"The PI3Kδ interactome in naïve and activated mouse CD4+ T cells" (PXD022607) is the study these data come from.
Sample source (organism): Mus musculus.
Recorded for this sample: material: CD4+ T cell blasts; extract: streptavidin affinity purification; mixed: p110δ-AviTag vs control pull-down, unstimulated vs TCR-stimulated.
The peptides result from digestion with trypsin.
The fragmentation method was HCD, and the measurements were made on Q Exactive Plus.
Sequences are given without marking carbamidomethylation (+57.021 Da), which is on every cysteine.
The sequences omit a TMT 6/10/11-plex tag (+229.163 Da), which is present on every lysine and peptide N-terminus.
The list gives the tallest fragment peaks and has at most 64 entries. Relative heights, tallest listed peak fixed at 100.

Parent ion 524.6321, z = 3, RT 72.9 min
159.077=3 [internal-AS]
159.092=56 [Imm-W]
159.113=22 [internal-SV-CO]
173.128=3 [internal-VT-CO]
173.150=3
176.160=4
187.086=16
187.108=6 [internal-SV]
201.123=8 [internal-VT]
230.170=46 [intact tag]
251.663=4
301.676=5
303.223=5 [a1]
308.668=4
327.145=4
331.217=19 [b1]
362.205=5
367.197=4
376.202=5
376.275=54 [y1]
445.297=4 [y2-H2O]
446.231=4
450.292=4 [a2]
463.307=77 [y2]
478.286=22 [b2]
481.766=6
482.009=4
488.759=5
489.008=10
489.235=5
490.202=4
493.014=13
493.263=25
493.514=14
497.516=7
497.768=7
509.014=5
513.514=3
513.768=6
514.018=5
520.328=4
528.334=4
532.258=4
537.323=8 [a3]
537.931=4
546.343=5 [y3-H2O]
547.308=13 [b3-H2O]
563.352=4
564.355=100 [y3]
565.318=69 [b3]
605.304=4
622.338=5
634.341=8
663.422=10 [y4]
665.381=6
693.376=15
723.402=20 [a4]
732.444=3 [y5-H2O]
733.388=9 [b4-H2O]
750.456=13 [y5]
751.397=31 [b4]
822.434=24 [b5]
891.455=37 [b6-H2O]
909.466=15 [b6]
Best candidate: TFSWASVTSK
Probability correct: 0.99
Modifications: only the fixed ones | Formula: C67[13C]8H116N14[15N]2O20 | Share of listed intensity explained: 75% | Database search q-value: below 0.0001 | From protein: Ras GTPase-activating protein-binding protein 1 (G3bp1, P97855) | Protein positions: 246-255 | Species: Mus musculus | Neutral mass: 1570.874 Da | Order not fixed by the main ion series: none